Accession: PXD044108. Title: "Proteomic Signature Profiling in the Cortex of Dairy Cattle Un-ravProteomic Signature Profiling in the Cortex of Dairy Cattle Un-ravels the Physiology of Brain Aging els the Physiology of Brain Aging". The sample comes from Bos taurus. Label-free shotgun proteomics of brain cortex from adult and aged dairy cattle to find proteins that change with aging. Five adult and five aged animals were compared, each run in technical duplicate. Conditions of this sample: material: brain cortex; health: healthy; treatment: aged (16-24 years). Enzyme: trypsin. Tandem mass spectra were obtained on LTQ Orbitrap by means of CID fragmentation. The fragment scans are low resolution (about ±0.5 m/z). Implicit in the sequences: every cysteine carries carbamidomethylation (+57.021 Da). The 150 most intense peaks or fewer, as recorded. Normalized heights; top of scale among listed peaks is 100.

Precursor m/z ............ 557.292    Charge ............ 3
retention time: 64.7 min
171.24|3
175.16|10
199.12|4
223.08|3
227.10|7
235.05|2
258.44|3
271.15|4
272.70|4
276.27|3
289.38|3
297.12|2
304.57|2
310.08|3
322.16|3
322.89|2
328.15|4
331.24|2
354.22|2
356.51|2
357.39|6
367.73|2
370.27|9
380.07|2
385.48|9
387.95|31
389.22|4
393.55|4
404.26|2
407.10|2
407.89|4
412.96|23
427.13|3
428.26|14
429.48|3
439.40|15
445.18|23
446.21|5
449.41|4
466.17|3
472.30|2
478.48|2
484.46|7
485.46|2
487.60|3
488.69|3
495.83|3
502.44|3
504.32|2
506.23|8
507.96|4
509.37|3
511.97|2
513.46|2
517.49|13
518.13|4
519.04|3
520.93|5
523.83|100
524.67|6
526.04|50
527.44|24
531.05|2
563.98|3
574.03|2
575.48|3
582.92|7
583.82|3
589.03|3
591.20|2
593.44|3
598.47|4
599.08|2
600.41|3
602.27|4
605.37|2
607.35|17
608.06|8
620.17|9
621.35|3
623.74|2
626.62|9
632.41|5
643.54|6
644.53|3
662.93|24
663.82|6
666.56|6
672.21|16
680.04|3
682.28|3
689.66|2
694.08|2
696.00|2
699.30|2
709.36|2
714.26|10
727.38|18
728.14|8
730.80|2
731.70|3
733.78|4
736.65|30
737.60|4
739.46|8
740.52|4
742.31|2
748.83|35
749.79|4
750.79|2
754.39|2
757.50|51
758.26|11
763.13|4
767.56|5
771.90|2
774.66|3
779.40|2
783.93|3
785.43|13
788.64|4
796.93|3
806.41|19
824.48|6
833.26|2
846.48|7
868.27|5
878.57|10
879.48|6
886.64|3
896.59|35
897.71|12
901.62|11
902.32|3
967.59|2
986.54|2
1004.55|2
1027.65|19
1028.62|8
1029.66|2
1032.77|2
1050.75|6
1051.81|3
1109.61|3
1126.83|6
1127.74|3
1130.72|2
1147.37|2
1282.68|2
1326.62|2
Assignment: RSYVSSSEMVVGGRR
Est. probability: 0.90
Other possibilities: none in contention
Modified residues: none
Chemical formula: C68H116N24O23S
Calculated mass: 1668.8366 Da
Bond coverage: 11 of 14
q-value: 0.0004
Observed mass: 1668.854 Da
Order not fixed by the main ion series: Y3-V4
Assignments:
- 175.16: y1
- 331.24: y2
- 370.27: y3-H2O
- 387.95: y7++
- 428.26: y4-NH3
- 445.18: y4
- 446.21: y4 13C
- 506.23: b4
- 527.44: y5-NH3
- 593.44: b5
- 643.54: y6
- 644.53: y6 13C
- 714.26: y13++
- 739.46: b14-H2O++ or a7
- 748.83: b14++
- 757.50: y14++
- 767.56: b7
- 896.59: b8
- 897.71: b8 13C
- 1027.65: b9
- 1028.62: b9 13C
- 1282.68: b12